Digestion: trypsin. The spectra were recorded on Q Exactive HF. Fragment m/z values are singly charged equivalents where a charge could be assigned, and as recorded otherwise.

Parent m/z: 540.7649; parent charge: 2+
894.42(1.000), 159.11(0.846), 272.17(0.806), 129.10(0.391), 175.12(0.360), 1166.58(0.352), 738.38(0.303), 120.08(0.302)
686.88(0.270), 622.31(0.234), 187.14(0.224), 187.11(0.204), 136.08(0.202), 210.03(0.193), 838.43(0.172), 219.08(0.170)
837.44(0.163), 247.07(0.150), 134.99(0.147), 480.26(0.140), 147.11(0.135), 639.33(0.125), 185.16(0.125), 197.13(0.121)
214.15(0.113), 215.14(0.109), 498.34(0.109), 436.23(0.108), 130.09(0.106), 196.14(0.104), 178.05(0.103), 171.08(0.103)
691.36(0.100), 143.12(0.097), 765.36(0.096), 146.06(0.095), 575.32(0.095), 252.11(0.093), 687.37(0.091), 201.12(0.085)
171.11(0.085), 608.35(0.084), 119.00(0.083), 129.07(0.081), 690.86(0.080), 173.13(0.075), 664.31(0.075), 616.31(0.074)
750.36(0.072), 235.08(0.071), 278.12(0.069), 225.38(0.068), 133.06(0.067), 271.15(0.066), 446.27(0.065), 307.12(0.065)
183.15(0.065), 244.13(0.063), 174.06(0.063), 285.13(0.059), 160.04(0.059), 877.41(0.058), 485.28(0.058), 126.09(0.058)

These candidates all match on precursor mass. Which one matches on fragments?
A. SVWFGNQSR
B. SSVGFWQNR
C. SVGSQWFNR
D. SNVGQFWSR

Answer: C (SVGSQWFNR).

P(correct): 99%
Labelled peaks:
894.42: y7
159.11: a2
175.12: y1
120.08: imm. F
622.31: y4
187.11: b2
436.23: y3
750.36: y5
271.15: y2-H2O
244.13: b3
877.41: y7-NH3